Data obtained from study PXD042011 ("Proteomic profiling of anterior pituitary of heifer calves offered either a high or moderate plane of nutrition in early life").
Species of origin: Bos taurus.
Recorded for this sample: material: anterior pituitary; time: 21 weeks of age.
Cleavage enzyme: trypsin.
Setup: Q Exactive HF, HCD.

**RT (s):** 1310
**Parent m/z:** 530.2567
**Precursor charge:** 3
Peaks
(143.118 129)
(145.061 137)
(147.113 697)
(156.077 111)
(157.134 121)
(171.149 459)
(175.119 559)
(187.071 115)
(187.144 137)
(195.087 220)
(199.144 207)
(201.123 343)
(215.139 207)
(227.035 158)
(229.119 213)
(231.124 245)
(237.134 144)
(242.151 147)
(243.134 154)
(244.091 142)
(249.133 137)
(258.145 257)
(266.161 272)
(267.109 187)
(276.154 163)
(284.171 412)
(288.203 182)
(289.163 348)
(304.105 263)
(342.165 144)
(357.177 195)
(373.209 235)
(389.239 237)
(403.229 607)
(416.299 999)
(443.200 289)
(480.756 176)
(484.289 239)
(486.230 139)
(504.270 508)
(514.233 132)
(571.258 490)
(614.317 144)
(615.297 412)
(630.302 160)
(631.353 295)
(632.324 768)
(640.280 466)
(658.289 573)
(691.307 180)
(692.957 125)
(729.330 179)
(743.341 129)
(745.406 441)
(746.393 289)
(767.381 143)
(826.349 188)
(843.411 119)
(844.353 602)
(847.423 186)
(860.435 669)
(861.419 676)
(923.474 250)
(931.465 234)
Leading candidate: GGRGDAGSADIQDLEK
ID confidence: 99%
Chemical formula: C63H105N21O27
Error: -0.4 ppm
Matched intensity: 52%
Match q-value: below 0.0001
Neutral mass: 1587.748 Da
Explained peaks: internal-GS = 145.06, y1 = 147.11, b4-NH3 2+ = 156.08, internal-DA = 187.07, internal-DI-CO = 201.12, internal-LE-CO = 215.14, internal-DI = 229.12, internal-IQ = 242.15, internal-LE = 243.13, internal-QD = 244.09, y2-H2O = 258.15, y2 = 276.15, internal-DIQ = 357.18, y6 2+ = 373.21, y3 = 389.24, b5 = 443.20, y4 = 504.27, b6 = 514.23, b7 = 571.26, y5-H2O = 614.32, y5-NH3 = 615.30, y5 = 632.32, b8-H2O = 640.28, b8 = 658.29, b9 = 729.33, y6 = 745.41, b10-H2O = 826.35, y7-NH3 = 843.41, b10 = 844.35, y7 = 860.44, y8 = 931.47